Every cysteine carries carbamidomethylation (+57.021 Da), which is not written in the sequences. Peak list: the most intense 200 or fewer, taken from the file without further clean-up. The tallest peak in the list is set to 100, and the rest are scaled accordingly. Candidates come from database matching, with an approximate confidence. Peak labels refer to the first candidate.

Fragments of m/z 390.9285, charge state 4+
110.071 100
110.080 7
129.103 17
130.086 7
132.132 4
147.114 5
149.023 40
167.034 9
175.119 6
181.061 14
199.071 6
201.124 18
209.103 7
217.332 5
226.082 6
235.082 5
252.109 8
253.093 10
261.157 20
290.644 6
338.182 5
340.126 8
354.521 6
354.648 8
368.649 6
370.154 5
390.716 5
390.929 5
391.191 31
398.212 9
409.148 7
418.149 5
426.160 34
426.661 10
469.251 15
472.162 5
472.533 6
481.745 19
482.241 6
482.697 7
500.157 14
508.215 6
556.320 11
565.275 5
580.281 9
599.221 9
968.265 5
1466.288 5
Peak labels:
- y1 +K, 147.114
- y2 +N, 261.157
- y3 +H, 398.212
- y4 +A, 469.251
- y8 2+, 481.745
- y9 3+ +V, 354.521
- b2 +QD(-h2o), 226.082
- b3 +N, 340.126
- b4 +C, 500.157
- b5 +V, 599.221
- b6 2+ +H, 368.649
- b7 2+ +D, 426.160
- b8 2+ +L, 482.697
- y1-H2O, 129.103
- y1-NH3, 130.086
- y5-NH3, 580.281
- y5-NH3 2+, 290.644
- a4, 472.162
- parent 4+, 390.929
- internal-AH, 209.103
- internal-HN, 252.109
- internal-HD, 253.093
- imm(H), 110.071
- b7 2+ 13C, 426.661
Leading candidate: QD(-h2o)NCVHDLQAHNK - fairly high
PTMs: dehydration on D2
Calculated mass: 1559.6899 Da
Mass error: -3.2 ppm
Cleavages seen: 11 of 12
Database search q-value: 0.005
Protein: F-box-like/WD repeat-containing protein TBL1XR1 (Tbl1xr1, Q8BHJ5)
Residues: 380-392
Residues whose order the peaks leave open: Q1-D2

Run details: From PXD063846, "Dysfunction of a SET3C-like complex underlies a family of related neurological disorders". Derived from Mus musculus. The sample: strain: Flp-In T-REx 293; material: cells; genotype: TBLR1 knockout; treatment: bait: wild-type TBLR1-mCherry. The proteins had been digested by trypsin. Precursors were fragmented using HCD.